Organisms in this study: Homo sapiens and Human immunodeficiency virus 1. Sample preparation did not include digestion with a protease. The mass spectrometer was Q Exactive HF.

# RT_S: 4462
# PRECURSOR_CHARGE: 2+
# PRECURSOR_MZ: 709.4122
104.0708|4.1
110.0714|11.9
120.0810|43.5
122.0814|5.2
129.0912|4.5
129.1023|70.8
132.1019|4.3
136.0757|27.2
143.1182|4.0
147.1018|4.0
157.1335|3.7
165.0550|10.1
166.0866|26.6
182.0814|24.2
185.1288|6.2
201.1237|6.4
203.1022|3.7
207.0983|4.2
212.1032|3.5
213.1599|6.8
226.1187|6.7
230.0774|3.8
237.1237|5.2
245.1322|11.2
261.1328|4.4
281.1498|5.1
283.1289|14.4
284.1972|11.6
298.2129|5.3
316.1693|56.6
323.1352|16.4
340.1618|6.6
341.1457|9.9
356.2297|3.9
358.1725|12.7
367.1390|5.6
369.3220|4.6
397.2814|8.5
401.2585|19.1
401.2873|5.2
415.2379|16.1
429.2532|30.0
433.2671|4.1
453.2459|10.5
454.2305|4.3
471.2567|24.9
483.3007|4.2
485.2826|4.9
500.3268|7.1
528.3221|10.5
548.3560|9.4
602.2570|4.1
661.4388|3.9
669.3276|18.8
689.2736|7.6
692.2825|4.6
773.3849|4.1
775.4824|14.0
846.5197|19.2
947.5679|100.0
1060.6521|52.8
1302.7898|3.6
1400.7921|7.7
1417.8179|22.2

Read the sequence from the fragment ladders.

The neutral mass of the precursor (m/z 709.4122, 2+) is 1416.810 Da.

y ions: C-terminus first, starting mass water plus a proton (19.018):
y1 132.1019: +113.0841 = L/I
y3 401.2873: +269.1854 = possibly L/I + R (order not shown)
y4 548.3560: +147.0687 = F
y5 661.4388: +113.0828 = L/I
y6 775.4824: +114.0436 = N
y7 846.5197: +71.0373 = A
y8 947.5679: +101.0482 = T
y9 1060.6521: +113.0842 = L/I
y11 1302.7898: +242.1377 = possibly E + L/I, or K + N (order not shown)
Delta (MH+ - last y): 115.03 = D

b ions, from the N-terminus, starting at a proton (1.007):
b2 230.0774: +229.0701 = possibly D + N (order not shown)
b3 358.1725: +128.0951 = K
b4 471.2567: +113.0842 = L/I

Given the precursor mass, the b ion at 230.0774 and the y ion at 1302.7898 break bonds that are 114.04 apart: N

Reading, N- to C-terminus: DNKLTANLF[gap 269.1854]L (unresolved stretches are given as masses). Mass does not tell L from I, so L stands for either.

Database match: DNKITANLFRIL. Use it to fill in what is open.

Gap 269.1854 -> RI (269.185)
The peptide's calculated mass is 1416.809 Da.

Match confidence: confident
Fragment matches: 132.10: y1+, 401.29: y3+, 548.36: y4+, 661.44: y5+, 775.48: y6+, 846.52: y7+, 947.57: y8+, 1060.65: y9+, 1302.79: y11+, 230.08: b2+, 358.17: b3+, 471.26: b4+, 340.16: b3-H2O+, 341.15: b3-NH3+, 453.25: b4-H2O+, 454.23: b4-NH3+, 1417.82: parent+, 356.23: internal NKI, 120.08: Imm-F